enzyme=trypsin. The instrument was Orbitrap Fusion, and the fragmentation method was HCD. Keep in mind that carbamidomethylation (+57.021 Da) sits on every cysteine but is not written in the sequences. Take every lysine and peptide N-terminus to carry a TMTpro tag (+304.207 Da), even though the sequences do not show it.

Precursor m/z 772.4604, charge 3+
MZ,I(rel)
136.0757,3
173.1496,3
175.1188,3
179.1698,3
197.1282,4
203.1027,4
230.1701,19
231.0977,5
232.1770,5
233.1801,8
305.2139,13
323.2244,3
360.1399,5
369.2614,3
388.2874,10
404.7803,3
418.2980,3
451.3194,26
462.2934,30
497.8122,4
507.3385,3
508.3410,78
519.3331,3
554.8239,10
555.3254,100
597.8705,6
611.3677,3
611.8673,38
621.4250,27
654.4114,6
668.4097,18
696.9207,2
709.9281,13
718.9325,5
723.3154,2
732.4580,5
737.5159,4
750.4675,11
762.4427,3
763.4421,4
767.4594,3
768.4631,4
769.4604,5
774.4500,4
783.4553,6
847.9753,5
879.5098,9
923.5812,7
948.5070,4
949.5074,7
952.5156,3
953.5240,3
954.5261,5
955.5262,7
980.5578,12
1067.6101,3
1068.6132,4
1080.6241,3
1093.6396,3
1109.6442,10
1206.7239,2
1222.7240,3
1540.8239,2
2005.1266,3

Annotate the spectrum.
internal-TE-CO 203.1027, internal-TE 231.0977, tag ion 305.2139, internal-TEE 360.1399, b1^2+ 369.2614, b2^2+ 404.7803, y1 451.3194, b3^2+ 462.2934, b4^2+ 497.8122, y2 508.3410, b5^2+ 555.3254, b6^2+ 611.8673, y3 621.4250, b7^2+ 668.4097, b8-H2O^2+ 709.9281, b8^2+ 718.9325, y4-H2O 732.4580, b1 737.5159, y4 750.4675, b9-H2O^2+ 774.4500, b9^2+ 783.4553, b10^2+ 847.9753, y5 879.5098, b3 923.5812, y6 980.5578, y7 1093.6396, b5 1109.6442, y8 1206.7239, b6 1222.7240

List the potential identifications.
KADADLLTEEIGK
Match probability: 0.99

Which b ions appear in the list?
b1, b2, b3, b4, b5, b6, b7, b8, b9 and b10.

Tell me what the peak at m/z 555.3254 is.
m/z 555.3254 corresponds to b5^2+, i.e. the first 5 residues (KADAD), charge 2+.

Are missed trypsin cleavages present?
1: after K1.

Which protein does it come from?
Sorting nexin 7 (Snx7, F7EXP7), residues 477 to 489.